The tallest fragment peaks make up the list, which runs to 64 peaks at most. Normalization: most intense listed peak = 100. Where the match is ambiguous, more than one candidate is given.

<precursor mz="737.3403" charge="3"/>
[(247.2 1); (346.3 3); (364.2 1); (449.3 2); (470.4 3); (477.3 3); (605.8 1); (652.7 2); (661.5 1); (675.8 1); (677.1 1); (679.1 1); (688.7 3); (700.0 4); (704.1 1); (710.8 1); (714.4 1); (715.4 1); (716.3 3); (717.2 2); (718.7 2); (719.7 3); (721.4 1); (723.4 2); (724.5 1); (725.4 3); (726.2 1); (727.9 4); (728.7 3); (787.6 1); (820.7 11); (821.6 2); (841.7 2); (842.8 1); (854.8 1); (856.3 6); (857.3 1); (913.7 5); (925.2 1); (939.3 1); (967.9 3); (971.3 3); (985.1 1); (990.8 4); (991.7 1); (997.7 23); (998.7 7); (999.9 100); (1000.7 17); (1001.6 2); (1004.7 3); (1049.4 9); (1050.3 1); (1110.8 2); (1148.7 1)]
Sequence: IVGDDAPGETW[Trp->Kynurenin]HM[Oxidation]VFTTEGK
How sure: 80%
Lower-ranked matches: -
Observed mass: 2208.999 Da
Annotation: 700.0 [y19^3+] | 725.4 [b8] | 820.7 [y14^2+] | 856.3 [y15^2+] | 913.7 [y16^2+] | 999.9 [y18^2+] | 1049.4 [y19^2+]

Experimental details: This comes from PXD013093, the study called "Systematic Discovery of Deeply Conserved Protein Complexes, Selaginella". This sample is of Selaginella moellendorffii origin. The sample: run type: fraction series; material: green tissue; extract: native protein extract, size exclusion chromatography; fraction: SEC fraction 12. The enzyme used for digestion was trypsin. Spectrometer: Orbitrap Fusion Lumos. MS2 resolution: low (0.5 m/z tolerance).